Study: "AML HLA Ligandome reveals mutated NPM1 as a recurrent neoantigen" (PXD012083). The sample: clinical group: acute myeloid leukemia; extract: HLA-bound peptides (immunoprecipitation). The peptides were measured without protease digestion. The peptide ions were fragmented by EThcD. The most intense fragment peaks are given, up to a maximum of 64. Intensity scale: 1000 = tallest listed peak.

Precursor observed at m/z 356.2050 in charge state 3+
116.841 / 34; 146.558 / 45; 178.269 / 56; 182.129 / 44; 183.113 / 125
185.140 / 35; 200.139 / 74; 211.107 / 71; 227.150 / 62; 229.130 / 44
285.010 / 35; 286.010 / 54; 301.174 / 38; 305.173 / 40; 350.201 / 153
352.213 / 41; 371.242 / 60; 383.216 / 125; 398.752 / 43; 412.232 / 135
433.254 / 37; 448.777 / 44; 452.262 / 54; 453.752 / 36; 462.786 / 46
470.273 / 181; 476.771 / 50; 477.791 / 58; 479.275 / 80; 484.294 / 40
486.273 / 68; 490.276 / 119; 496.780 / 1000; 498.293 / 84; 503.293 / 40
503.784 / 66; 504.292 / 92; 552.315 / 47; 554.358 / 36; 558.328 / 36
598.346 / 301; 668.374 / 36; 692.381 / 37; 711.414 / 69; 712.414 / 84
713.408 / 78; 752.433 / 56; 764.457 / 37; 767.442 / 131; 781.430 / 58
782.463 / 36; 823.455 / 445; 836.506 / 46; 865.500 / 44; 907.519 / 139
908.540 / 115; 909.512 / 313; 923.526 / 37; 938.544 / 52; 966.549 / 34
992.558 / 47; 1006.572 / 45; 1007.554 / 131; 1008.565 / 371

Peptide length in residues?
Peptide length = 9 residues.

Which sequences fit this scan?
QVQPKDVPR [99%]

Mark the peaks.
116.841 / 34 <?>; 146.558 / 45 <?>; 178.269 / 56 <?>; 182.129 / 44 <?>; 183.113 / 125 <?>
185.140 / 35 <?>; 200.139 / 74 <a2>; 211.107 / 71 <b2-NH3>; 227.150 / 62 <?>; 229.130 / 44 <?>
285.010 / 35 <?>; 286.010 / 54 <?>; 301.174 / 38 <?>; 305.173 / 40 <?>; 350.201 / 153 <precursor-H2O^3>
352.213 / 41 <?>; 371.242 / 60 <y3>; 383.216 / 125 <?>; 398.752 / 43 <?>; 412.232 / 135 <z7^2>
433.254 / 37 <?>; 448.777 / 44 <?>; 452.262 / 54 <?>; 453.752 / 36 <?>; 462.786 / 46 <?>
470.273 / 181 <c4>; 476.771 / 50 <?>; 477.791 / 58 <?>; 479.275 / 80 <?>; 484.294 / 40 <?>
486.273 / 68 <y4>; 490.276 / 119 <?>; 496.780 / 1000 <?>; 498.293 / 84 <?>; 503.293 / 40 <?>
503.784 / 66 <?>; 504.292 / 92 <?>; 552.315 / 47 <?>; 554.358 / 36 <?>; 558.328 / 36 <?>
598.346 / 301 <z5>; 668.374 / 36 <?>; 692.381 / 37 <?>; 711.414 / 69 <y6>; 712.414 / 84 <?>
713.408 / 78 <?>; 752.433 / 56 <?>; 764.457 / 37 <?>; 767.442 / 131 <?>; 781.430 / 58 <?>
782.463 / 36 <?>; 823.455 / 445 <z7>; 836.506 / 46 <?>; 865.500 / 44 <?>; 907.519 / 139 <?>
908.540 / 115 <?>; 909.512 / 313 <c8>; 923.526 / 37 <?>; 938.544 / 52 <y8>; 966.549 / 34 <?>
992.558 / 47 <?>; 1006.572 / 45 <?>; 1007.554 / 131 <?>; 1008.565 / 371 <?>